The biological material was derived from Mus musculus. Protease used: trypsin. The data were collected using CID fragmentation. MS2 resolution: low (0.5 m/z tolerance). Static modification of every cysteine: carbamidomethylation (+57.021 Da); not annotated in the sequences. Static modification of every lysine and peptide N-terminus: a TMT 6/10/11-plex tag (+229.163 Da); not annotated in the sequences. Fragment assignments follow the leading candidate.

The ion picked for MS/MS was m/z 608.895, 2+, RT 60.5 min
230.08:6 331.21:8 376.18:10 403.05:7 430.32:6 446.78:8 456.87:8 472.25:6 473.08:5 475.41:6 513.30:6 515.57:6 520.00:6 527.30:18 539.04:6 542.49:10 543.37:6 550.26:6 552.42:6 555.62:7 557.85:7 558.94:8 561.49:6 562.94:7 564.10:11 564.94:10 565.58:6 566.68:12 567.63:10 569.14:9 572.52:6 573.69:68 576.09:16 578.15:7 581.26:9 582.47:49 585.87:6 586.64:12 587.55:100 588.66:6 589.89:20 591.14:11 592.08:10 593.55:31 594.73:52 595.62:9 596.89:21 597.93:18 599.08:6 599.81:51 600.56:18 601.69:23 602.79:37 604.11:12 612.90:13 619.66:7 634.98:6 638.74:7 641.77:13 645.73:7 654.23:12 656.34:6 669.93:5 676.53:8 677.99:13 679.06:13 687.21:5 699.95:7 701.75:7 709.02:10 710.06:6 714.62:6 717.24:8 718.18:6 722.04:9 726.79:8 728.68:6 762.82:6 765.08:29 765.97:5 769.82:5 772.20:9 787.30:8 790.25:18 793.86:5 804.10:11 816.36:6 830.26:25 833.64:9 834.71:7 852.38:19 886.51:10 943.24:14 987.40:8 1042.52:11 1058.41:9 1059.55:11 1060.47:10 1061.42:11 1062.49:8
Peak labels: 886.51 y8 | 331.21 b1 | 430.32 b2 | 717.24 b5 | 1042.52 b8 | 599.81 precursor-H2O^2
Top hit: TVSSLIIVR
Estimated probability: 0.90
Mods: only the fixed ones
Elemental formula: C52[13C]4H102N13[15N]O15
Calculated monoisotopic mass: 1215.7754 Da
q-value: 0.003
From protein: Transmembrane protein 131 (Tmem131, O70472)
Protein positions: 947-955
Protein's organism: Mus musculus
Residues whose order the peaks leave open: S3-L5, I6-V8